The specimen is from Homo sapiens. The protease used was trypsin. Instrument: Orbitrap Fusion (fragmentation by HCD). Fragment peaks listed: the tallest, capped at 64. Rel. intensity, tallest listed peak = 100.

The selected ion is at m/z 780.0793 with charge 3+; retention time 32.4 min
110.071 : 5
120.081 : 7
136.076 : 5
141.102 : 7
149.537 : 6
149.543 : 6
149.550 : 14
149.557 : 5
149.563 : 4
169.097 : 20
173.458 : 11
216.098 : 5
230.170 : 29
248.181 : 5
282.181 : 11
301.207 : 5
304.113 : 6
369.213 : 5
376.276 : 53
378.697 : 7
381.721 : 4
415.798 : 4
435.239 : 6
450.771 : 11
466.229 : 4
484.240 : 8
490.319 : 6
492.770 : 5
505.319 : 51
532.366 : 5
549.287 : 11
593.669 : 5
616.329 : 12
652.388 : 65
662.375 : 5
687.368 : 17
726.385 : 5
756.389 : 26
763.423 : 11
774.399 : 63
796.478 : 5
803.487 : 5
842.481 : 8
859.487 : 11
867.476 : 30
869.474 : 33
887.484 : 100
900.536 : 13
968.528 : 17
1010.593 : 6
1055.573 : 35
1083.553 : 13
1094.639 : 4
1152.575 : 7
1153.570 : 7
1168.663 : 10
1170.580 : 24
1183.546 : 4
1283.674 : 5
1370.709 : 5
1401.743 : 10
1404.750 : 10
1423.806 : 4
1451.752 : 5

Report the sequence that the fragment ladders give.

The precursor's neutral mass is 2337.216 Da, given m/z 780.0793 and charge 3+.

y ladder, read from the C-terminal end, beginning with water plus a proton (19.018):
y1 376.276: +357.258 = K(+229.16)
y2 505.319: +129.043 = E
y3 652.388: +147.069 = F
y5 867.476: +215.088 = a gap, perhaps N + T, or Q + S
y6 968.528: +101.052 = T
y7 1083.553: +115.025 = D
y8 1170.580: +87.027 = S
y9 1283.674: +113.094 = L/I
y11 1451.752: +168.078 = a gap, perhaps A + P
Gap from the last y ion to MH+: 886.47 = a stretch of undetermined residues

b ions, from the N-terminus, starting at a proton (1.007):
b1 301.207: +300.200 = A with the terminal +229.16
b3 616.329: +315.122 = a gap, perhaps E + W
b4 687.368: +71.039 = A
b5 774.399: +87.031 = S
b6 887.484: +113.085 = L/I
b8 1055.573: +168.089 = a gap, perhaps A + P
b9 1168.663: +113.090 = L/I
b11 1370.709: +202.046 = a gap, perhaps D + S

Reading, N- to C-terminus: [TMT6plex]-A[gap 315.122]ASL[gap 168.089]LSDT[gap 215.088]FEK[TMT6plex] (unresolved stretches are given as masses). Read L as L or I.

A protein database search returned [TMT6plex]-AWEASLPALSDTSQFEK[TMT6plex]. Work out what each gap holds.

315.122 Da is WE, whose residues add up to 315.122.
168.089 Da is PA, whose residues add up to 168.090.
215.088 Da is SQ, whose residues add up to 215.091.
Peptide mass: 2337.226 Da (calculated).

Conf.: 99%
Fragment matches: 376.276 is y1+, 505.319 is y2+, 652.388 is y3+, 867.476 is y5+, 968.528 is y6+, 1083.553 is y7+, 1170.580 is y8+, 1283.674 is y9+, 1451.752 is y11+, 726.385 is y11++, 301.207 is b1+, 616.329 is b3+, 687.368 is b4+, 774.399 is b5+, 887.484 is b6+, 1055.573 is b8+, 1168.663 is b9+, 1370.709 is b11+, 763.423 is y4-NH3+, 381.721 is y4-H2O++, 1152.575 is y8-H2O+, 1153.570 is y8-NH3+, 756.389 is b5-H2O+, 869.474 is b6-H2O+, 859.487 is a6+, 141.102 is int. PA-CO, 169.097 is int. PA, 216.098 is int. SQ, 282.181 is int. LPA, 304.113 is int. SDT, 369.213 is int. ASLP, 484.240 is int. PALSD, 120.081 is imm F, 230.170 is intact tag
Another precursor seems to contribute: [TMT6plex]-GFDLMYIGGK[TMT6plex] [z=2] - 490.319 is y3+, 549.287 is b3+, 662.375 is b4+, 1010.593 is y7+